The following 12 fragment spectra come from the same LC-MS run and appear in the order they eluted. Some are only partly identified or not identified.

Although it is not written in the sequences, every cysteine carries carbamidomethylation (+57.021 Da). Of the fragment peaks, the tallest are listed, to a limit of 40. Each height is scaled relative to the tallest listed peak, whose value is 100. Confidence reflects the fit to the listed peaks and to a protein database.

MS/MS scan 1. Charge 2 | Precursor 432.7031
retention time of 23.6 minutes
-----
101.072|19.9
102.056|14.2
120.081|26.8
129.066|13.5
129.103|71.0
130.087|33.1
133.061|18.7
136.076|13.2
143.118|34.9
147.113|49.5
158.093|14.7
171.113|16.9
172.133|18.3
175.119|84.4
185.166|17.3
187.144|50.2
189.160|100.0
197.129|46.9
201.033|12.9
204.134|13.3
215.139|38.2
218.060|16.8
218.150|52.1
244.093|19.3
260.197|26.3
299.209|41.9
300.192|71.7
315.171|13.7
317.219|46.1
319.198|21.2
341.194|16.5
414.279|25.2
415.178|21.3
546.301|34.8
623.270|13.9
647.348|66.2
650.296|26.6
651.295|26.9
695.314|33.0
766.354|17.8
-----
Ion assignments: 175.119 = y(1) +R, 546.301 = y(5), 647.348 = y(6) +T, 218.060 = b(2) +GC, 158.093 = y(1)-NH3, 315.171 = y(6)-H2O²⁺
Suggested sequence: GCTSNIGR
Estimated confidence: 55%
Not ruled out: other [45%]

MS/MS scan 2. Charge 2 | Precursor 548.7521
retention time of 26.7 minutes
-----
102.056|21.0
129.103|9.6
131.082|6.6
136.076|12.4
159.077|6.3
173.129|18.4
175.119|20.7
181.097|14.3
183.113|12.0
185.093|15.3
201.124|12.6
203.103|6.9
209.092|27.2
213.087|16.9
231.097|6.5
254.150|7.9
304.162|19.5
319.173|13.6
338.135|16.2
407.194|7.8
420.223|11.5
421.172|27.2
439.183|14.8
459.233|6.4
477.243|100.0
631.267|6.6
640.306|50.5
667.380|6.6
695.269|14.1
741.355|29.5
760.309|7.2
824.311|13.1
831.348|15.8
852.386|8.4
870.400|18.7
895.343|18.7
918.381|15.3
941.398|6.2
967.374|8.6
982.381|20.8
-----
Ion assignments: 175.119 = y(1) +R, 319.173 = y(3) +GS, 420.223 = y(4) +T, 477.243 = y(5) +G, 640.306 = y(6) +Y, 741.355 = y(7) +T, 870.400 = y(8) +E, 459.233 = y(5)-H2O, 852.386 = y(8)-H2O, 209.092 = b(2)-H2O, 338.135 = b(3)-H2O, 439.183 = b(4)-H2O, 102.056 = a(1), 131.082 = GT-CO internal, 159.077 = GT internal, 203.103 = ET-CO internal, 213.087 = ET-H2O internal, 231.097 = ET internal, 136.076 = imm. Y
Suggested sequence: EPETYGTGSR
Estimated confidence: 90%
Not ruled out: none found

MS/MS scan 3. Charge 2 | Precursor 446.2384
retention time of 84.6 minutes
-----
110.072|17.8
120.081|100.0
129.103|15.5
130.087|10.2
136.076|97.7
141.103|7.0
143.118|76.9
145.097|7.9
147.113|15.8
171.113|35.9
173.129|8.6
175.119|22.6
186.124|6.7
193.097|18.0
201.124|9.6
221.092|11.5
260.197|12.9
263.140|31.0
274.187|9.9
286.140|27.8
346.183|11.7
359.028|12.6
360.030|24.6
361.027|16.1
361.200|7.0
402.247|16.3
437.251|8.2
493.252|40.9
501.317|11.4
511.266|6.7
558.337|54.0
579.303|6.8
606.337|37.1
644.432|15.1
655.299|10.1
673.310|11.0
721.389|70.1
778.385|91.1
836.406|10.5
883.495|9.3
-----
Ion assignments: 175.119 = y(1) +R, 346.183 = y(3) +NG, 493.252 = y(4) +F, 606.337 = y(5) +L, 778.385 = y(7) +GD, 171.113 = b(2) +IG, 286.140 = b(3) +D, 143.118 = a(2), 120.081 = imm. F
Suggested sequence: IGDLFNGR
Estimated confidence: 90%
Not ruled out: none found

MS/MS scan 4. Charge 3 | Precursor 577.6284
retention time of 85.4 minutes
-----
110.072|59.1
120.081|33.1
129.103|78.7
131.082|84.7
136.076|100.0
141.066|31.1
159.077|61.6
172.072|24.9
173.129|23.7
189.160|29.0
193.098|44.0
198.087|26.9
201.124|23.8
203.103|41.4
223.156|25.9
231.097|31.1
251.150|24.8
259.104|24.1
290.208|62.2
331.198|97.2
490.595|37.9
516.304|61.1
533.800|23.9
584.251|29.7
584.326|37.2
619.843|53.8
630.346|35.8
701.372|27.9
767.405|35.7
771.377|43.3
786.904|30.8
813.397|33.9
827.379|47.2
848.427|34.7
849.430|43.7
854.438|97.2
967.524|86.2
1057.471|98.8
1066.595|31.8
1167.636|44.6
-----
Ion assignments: no ion series assigned
Suggested sequence: no reliable match

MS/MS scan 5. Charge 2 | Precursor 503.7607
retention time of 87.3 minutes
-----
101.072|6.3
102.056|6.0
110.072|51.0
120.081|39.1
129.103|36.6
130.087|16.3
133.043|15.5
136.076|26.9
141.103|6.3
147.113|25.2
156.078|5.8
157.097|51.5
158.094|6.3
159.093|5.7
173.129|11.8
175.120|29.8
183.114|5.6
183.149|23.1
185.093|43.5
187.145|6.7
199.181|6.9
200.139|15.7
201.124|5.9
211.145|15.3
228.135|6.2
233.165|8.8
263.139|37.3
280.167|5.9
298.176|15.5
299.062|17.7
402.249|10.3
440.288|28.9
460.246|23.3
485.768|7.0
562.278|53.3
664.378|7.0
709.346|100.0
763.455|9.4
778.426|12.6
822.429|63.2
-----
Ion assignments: 175.120 = y(1) +R, 402.249 = y(3) +VQ, 562.278 = y(4) +C, 709.346 = y(5) +F, 822.429 = y(6) +L, 460.246 = y(7)²⁺ +P, 185.093 = b(2) +SP, 298.176 = b(3) +L, 158.094 = y(1)-NH3, 280.167 = b(3)-H2O, 157.097 = a(2), 183.149 = PL-CO internal, 200.139 = VQ-CO internal, 211.145 = PL internal, 228.135 = VQ internal, 101.072 = imm. Q, 120.081 = imm. F, 133.043 = imm. C(cam)
Suggested sequence: SPLFCVQR
Estimated confidence: 95%
Not ruled out: none found

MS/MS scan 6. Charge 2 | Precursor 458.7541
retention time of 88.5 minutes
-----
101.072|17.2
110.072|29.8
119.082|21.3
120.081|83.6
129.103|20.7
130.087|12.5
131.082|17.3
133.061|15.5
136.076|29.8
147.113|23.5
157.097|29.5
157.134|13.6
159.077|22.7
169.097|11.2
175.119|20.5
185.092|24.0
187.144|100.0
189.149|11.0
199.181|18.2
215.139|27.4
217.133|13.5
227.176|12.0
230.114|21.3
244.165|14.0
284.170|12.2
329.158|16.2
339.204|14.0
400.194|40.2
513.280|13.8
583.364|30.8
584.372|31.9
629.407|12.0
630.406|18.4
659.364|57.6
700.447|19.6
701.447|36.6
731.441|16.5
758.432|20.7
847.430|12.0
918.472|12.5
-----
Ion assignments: 175.119 = y(1) +R, 659.364 = y(6), 758.432 = y(7) +V, 159.077 = b(2) +SA, 131.082 = a(2)
Suggested sequence: SAVGGLAWR
Estimated confidence: 60%
Not ruled out: other [40%]

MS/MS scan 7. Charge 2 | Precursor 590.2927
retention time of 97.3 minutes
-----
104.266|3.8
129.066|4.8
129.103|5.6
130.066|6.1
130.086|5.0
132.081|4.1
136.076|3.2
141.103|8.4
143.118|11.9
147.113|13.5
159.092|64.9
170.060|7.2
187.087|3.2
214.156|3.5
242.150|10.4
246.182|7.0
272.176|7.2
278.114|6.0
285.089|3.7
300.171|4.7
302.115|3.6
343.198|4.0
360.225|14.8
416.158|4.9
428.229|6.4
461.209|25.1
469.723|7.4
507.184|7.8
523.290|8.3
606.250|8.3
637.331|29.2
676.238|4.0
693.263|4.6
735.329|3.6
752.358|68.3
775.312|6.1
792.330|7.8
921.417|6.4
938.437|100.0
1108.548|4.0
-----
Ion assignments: no ion series assigned
Suggested sequence: none found

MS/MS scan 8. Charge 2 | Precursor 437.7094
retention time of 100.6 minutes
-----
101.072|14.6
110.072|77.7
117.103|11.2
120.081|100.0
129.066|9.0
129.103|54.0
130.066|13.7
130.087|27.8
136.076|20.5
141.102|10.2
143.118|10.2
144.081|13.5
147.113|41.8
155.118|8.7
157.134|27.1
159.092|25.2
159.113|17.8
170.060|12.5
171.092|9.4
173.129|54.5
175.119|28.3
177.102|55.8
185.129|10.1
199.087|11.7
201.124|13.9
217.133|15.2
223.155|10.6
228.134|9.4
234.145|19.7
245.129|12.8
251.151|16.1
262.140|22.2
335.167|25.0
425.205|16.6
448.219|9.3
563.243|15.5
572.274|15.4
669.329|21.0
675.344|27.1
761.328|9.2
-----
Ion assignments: no ion series assigned
Suggested sequence: no confident match

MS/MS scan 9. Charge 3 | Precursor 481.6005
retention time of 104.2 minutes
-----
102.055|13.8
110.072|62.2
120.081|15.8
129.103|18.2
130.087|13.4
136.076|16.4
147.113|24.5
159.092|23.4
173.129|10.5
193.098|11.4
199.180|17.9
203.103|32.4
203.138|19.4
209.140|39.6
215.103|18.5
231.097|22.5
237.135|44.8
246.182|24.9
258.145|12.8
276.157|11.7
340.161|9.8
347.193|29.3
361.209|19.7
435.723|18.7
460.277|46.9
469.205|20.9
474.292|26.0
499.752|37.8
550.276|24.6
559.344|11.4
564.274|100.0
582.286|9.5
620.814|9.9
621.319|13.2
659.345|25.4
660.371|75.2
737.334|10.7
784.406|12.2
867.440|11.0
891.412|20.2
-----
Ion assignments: no ion series assigned
Suggested sequence: none found

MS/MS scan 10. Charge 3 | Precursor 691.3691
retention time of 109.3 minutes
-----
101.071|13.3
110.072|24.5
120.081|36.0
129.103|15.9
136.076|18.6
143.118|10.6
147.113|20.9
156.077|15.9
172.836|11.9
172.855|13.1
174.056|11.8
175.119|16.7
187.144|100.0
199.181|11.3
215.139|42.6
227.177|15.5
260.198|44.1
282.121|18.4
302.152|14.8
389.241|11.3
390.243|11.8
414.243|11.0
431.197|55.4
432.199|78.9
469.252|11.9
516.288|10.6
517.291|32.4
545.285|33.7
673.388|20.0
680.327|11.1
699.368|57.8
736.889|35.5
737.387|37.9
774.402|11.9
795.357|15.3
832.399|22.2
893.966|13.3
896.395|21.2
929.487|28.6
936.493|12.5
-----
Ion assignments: 147.113 = y(1) +K, 699.368 = y(6), 736.889 = y(13)²⁺, 893.966 = y(17)²⁺, 929.487 = y(18)²⁺ +A, 215.139 = b(2) +TL, 129.103 = y(1)-H2O, 187.144 = a(2), 101.071 = imm. Q, 110.072 = imm. H, 120.081 = imm. F, 737.387 = y(13)²⁺ iso1
Suggested sequence: TLAGASVPHFGVHVPPTQEK
Estimated confidence: 90%
Not ruled out: none found

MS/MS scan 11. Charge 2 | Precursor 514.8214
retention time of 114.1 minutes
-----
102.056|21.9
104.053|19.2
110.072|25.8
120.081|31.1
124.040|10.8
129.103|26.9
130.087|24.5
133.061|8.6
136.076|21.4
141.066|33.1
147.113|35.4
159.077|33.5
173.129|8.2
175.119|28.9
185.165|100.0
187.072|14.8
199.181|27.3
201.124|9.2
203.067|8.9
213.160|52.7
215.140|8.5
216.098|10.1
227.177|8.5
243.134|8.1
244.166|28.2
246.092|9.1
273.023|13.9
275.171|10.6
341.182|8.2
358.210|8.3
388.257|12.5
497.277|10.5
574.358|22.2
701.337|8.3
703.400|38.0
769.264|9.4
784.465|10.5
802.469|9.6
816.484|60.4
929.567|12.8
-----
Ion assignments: 147.113 = y(1) +K, 275.171 = y(2) +Q, 388.257 = y(3) +L, 244.166 = y(4)²⁺ +V, 574.358 = y(5) +S, 703.400 = y(6) +E, 816.484 = y(7) +I, 929.567 = y(8) +L, 213.160 = b(2) +VL, 129.103 = y(1)-H2O, 130.087 = y(1)-NH3, 185.165 = a(2), 199.181 = LI-CO internal, 215.140 = IE-CO internal, 227.177 = LI internal, 243.134 = IE internal, 102.056 = imm. E
Suggested sequence: VLIESVLQK
Estimated confidence: 99%
Not ruled out: none found

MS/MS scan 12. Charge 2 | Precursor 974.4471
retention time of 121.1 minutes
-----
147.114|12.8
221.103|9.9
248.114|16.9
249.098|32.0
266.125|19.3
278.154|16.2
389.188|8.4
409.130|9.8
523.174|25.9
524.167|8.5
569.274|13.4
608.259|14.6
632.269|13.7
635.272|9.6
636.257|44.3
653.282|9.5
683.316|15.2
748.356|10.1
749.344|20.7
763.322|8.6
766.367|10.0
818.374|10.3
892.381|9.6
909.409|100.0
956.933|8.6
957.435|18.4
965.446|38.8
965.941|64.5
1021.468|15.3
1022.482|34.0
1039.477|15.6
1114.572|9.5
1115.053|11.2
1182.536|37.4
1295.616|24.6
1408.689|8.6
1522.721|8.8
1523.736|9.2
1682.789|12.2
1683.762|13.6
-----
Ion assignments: no ion series assigned
Suggested sequence: not identified

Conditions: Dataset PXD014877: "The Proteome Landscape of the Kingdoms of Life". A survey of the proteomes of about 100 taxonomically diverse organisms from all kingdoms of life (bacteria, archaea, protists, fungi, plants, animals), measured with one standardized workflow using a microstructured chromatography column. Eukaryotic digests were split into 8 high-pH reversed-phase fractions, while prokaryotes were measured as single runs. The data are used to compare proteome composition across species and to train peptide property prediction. Sample conditions: organism: Gallus gallus; fraction: high-pH fraction 7. The protease used was trypsin. Spectra were recorded on Q Exactive using HCD fragmentation.